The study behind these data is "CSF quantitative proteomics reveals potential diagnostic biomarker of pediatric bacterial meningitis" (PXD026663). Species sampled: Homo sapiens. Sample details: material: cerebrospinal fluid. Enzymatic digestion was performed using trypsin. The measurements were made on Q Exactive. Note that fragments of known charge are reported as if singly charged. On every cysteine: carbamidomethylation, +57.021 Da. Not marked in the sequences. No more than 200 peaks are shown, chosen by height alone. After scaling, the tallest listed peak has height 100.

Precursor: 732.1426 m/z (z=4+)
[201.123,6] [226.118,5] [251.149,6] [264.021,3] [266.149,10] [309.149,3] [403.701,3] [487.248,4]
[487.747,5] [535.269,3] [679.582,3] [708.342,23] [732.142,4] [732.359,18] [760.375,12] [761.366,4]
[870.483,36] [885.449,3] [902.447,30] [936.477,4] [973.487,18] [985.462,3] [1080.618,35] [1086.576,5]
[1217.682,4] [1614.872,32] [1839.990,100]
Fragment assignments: y8 at 870.483, y10 +PL at 1080.618, y11 +H at 1217.682, y16 at 1614.872, y19 +PGA at 1839.990, b2 +LH at 251.149, b9 at 708.342, b11 +PP at 902.447, b12 +A at 973.487, b12++ at 487.248, b13 +L at 1086.576, p++++ at 732.142, internal AGP at 226.118, internal PPA at 266.149
Candidate: LHGAGGSAGPPALPGAPAASAHPLPPGPLFSR
Match probability: 90%
Other contenders: none found
Mods: none | Elemental formula: C133H205N39O36 | Monoisotopic mass: 2924.5409 Da | Explained intensity: 82% | Backbone bonds with an ion: 9 of 31 | Taxon: Homo sapiens | Observed mass: 2924.541 Da | Peptide ends: one end was not made by the enzyme | Residues whose order the peaks leave open: L1-H2, G3-G9, P14-A16, P17-A21, P23-L24, P25-R32